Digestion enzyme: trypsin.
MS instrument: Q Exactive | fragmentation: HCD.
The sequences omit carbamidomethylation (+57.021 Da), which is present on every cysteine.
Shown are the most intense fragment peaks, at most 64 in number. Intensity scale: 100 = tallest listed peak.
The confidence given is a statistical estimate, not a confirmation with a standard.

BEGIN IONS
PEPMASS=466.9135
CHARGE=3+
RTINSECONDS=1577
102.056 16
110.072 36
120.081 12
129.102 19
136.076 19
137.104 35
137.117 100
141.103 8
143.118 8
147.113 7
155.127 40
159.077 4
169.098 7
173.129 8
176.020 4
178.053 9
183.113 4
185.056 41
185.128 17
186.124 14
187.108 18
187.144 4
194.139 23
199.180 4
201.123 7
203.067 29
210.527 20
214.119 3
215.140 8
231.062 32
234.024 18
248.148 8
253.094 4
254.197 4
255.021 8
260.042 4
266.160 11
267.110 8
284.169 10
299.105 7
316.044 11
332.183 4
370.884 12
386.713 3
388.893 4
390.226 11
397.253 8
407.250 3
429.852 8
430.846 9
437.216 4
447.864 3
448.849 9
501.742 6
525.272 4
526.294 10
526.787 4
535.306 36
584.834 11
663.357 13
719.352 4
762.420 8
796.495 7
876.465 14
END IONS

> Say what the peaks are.
| m/z | ion |
|---|---|
| 155.13 | y1 +K(+8) |
| 284.17 | y2 +E |
| 397.25 | y3 +L |
| 526.29 | y4 +E |
| 663.36 | y5 +H |
| 332.18 | y5^2+ |
| 762.42 | y6 +V |
| 876.47 | y7 +N |
| 535.31 | y9^2+ +GK(+8) |
| 584.83 | y10^2+ +V |
| 390.23 | y10^3+ |
| 231.06 | b2 +DD |
| 437.22 | b8^2+ |
| 501.74 | b9^2+ +E |
| 137.12 | y1-H2O |
| 266.16 | y2-H2O |
| 526.79 | y9-NH3^2+ |
| 719.35 | b7-NH3 |
| 203.07 | a2 |
| 407.25 | int. VGK(+8)N |
| 102.06 | Imm-E |
| 110.07 | Imm-H |

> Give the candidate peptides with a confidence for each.
DDVGK(+8)NVHELEK(+8) (0.99)